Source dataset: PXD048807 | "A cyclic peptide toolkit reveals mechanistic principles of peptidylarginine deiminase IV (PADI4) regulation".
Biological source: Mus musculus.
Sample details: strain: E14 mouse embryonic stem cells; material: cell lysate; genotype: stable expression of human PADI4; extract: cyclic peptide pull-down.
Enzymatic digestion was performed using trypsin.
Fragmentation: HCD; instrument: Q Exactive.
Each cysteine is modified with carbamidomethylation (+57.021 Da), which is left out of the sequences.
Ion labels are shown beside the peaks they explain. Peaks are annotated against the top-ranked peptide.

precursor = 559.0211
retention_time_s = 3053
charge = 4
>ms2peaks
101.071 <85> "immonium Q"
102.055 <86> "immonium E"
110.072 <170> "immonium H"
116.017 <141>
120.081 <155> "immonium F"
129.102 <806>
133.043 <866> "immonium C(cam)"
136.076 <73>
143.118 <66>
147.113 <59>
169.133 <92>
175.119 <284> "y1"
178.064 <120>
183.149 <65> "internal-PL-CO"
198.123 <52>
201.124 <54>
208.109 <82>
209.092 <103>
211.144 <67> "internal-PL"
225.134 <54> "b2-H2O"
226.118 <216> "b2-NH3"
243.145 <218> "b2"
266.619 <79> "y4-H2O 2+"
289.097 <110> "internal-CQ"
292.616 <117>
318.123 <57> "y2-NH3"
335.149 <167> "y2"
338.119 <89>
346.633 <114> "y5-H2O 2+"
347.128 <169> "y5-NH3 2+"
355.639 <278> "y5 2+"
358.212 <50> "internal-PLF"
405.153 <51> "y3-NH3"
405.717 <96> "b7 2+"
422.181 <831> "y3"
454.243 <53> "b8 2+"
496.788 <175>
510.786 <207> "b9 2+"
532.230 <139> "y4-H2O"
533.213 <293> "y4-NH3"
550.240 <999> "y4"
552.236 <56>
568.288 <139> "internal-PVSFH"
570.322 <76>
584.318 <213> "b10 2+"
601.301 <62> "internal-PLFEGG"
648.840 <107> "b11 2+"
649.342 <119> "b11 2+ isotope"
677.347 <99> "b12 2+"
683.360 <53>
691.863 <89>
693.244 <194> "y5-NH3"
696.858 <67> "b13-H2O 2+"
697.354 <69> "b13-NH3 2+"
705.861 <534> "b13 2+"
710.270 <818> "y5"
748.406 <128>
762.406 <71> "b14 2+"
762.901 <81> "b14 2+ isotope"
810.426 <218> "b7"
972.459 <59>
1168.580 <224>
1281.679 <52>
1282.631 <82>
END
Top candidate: KNPVSFHPLFEGGLCQSCR [99%]
Modified residues: only the fixed ones; Molecular formula: C97H149N29O28S2; Calculated mass: 2232.0568 Da; Share of listed intensity explained: 75%; Backbone bonds with an ion: 13 of 18; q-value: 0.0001; Source protein: DNA (cytosine-5)-methyltransferase 3B (Dnmt3b, O88509); Location: 446-464; Organism: Mus musculus; Measured neutral mass: 2232.055 Da; Order taken from the database: K1-N2, P3-H7